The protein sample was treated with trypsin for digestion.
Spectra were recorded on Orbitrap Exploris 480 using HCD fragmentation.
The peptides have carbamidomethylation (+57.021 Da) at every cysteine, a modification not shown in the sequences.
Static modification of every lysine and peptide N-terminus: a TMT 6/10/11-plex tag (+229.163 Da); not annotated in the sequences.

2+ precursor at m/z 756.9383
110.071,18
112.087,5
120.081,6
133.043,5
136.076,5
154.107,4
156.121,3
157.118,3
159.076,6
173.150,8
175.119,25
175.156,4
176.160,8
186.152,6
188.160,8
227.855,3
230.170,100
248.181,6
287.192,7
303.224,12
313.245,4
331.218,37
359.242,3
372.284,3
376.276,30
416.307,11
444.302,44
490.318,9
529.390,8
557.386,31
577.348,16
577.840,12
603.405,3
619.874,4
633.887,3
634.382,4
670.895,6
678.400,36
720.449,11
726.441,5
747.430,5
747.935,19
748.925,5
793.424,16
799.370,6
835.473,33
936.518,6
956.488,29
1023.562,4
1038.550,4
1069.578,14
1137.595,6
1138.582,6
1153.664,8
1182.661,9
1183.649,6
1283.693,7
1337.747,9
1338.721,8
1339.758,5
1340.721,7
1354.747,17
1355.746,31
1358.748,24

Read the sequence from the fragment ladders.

With m/z 756.9383 and charge 2+, the precursor has a neutral mass of 1511.862 Da.

y ions, from the C-terminus, starting at water plus a proton (19.018):
y1 376.276: +357.258 = K(+229.16)
y2 490.318: +114.042 = N
y3 577.348: +87.030 = S
y4 678.400: +101.052 = T
y5 793.424: +115.024 = D
y6 956.488: +163.064 = Y
y7 1069.578: +113.090 = L/I
y8 1182.661: +113.083 = L/I
Gap between the last y ion and the whole peptide (MH+): 330.21 = T with the terminal +229.16

b ions, from the N-terminus, starting at a proton (1.007):
b1 331.218: +330.211 = T with the terminal +229.16
b2 444.302: +113.084 = L/I
b3 557.386: +113.084 = L/I
b4 720.449: +163.063 = Y
b5 835.473: +115.024 = D
b6 936.518: +101.045 = T
b7 1023.562: +87.044 = S
b8 1137.595: +114.033 = N
From the last b ion to the whole peptide (MH+ - H2O): 357.26 = K(+229.16)

Matched peptide: TLIYDTSNK. Calculated mass: 1511.860 Da. Telling L from I takes more than these masses.

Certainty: near certain
Assigned peaks:
- immonium Y, 136.076
- tag ion, 230.170
- a1, 303.224
- b1, 331.218
- y1, 376.276
- a2, 416.307
- b2, 444.302
- y2, 490.318
- a3, 529.390
- b3, 557.386
- y3, 577.348
- y4, 678.400
- b4, 720.449
- precursor-18(2+), 747.935
- y5, 793.424
- b5, 835.473
- b6, 936.518
- y6, 956.488
- b7, 1023.562
- y7, 1069.578
- b8, 1137.595
- y8, 1182.661